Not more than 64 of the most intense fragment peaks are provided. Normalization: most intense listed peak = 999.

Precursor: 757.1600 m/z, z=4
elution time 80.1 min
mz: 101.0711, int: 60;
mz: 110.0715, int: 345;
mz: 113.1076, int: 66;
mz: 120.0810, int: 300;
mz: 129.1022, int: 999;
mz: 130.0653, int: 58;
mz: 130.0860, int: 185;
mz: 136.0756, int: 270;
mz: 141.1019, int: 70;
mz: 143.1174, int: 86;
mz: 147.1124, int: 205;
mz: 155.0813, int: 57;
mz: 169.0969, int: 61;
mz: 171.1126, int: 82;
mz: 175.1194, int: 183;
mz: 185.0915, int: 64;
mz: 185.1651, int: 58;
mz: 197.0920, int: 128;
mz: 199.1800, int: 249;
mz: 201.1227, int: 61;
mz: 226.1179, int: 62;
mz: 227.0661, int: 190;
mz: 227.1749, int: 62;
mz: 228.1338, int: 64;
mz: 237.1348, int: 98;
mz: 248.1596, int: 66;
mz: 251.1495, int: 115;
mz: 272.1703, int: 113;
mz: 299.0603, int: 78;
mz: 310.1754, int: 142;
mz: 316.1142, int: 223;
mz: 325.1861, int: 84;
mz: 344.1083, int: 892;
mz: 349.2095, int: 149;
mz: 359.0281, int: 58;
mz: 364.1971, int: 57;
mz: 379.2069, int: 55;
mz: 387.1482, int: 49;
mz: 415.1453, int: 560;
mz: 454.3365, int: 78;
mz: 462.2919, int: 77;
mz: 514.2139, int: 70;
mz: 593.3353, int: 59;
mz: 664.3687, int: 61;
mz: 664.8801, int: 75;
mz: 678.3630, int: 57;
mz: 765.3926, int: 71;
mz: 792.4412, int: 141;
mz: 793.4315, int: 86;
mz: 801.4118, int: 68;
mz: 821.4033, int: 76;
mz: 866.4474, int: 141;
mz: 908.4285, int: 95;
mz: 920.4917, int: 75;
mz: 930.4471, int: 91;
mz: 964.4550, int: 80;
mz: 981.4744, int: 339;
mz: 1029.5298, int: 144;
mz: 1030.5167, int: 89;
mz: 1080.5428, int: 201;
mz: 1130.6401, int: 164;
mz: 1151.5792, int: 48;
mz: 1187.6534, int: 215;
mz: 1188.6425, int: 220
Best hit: LIKVHLDKAQQN[+0.9840]NVEHKVETFSGVYK [0.25] / LIKVHLDKAQQNN[+0.9840]VEHKVETFSGVYK [0.25] / LIKVHLDKAQ[+0.9840]QNNVEHKVETFSGVYK [0.15] / LIKVHLDKAQQ[+0.9840]NNVEHKVETFSGVYK [0.15]
Too few site-determining ions to place the modification firmly.
Peaks accounted for under the best match:
mz: 101.0711, int: 60 immonium Q;
mz: 110.0715, int: 345 immonium H;
mz: 113.1076, int: 66 n/a;
mz: 120.0810, int: 300 immonium F;
mz: 129.1022, int: 999 y(1)-H2O;
mz: 130.0653, int: 58 n/a;
mz: 130.0860, int: 185 y(1)-NH3;
mz: 136.0756, int: 270 immonium Y;
mz: 141.1019, int: 70 n/a;
mz: 143.1174, int: 86 n/a;
mz: 147.1124, int: 205 y(1);
mz: 155.0813, int: 57 n/a;
mz: 169.0969, int: 61 n/a;
mz: 171.1126, int: 82 n/a;
mz: 175.1194, int: 183 n/a;
mz: 185.0915, int: 64 n/a;
mz: 185.1651, int: 58 n/a;
mz: 197.0920, int: 128 n/a;
mz: 199.1800, int: 249 a(2);
mz: 201.1227, int: 61 n/a;
mz: 226.1179, int: 62 n/a;
mz: 227.0661, int: 190 n/a;
mz: 227.1749, int: 62 b(2);
mz: 228.1338, int: 64 n/a;
mz: 237.1348, int: 98 n/a;
mz: 248.1596, int: 66 n/a;
mz: 251.1495, int: 115 n/a;
mz: 272.1703, int: 113 n/a;
mz: 299.0603, int: 78 n/a;
mz: 310.1754, int: 142 y(2);
mz: 316.1142, int: 223 n/a;
mz: 325.1861, int: 84 n/a;
mz: 344.1083, int: 892 n/a;
mz: 349.2095, int: 149 n/a;
mz: 359.0281, int: 58 n/a;
mz: 364.1971, int: 57 n/a;
mz: 379.2069, int: 55 n/a;
mz: 387.1482, int: 49 n/a;
mz: 415.1453, int: 560 n/a;
mz: 454.3365, int: 78 b(4);
mz: 462.2919, int: 77 n/a;
mz: 514.2139, int: 70 n/a;
mz: 593.3353, int: 59 n/a;
mz: 664.3687, int: 61 n/a;
mz: 664.8801, int: 75 n/a;
mz: 678.3630, int: 57 n/a;
mz: 765.3926, int: 71 n/a;
mz: 792.4412, int: 141 n/a;
mz: 793.4315, int: 86 b(14)-NH3 2+;
mz: 801.4118, int: 68 y(7);
mz: 821.4033, int: 76 n/a;
mz: 866.4474, int: 141 n/a;
mz: 908.4285, int: 95 n/a;
mz: 920.4917, int: 75 n/a;
mz: 930.4471, int: 91 y(8);
mz: 964.4550, int: 80 n/a;
mz: 981.4744, int: 339 n/a;
mz: 1029.5298, int: 144 y(9);
mz: 1030.5167, int: 89 n/a;
mz: 1080.5428, int: 201 n/a;
mz: 1130.6401, int: 164 n/a;
mz: 1151.5792, int: 48 n/a;
mz: 1187.6534, int: 215 n/a;
mz: 1188.6425, int: 220 n/a

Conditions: Sample source (organism): Homo sapiens. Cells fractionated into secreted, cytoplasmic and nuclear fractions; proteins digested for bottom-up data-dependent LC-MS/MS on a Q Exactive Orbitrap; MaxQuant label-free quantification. Recorded for this sample: material: primary fibroblasts; treatment: untreated control; extract: cytoplasmic fraction; method: LC-MS/MS data-dependent, Q Exactive, label-free. Proteolysis was carried out with trypsin. The technique used to fragment the peptides was HCD.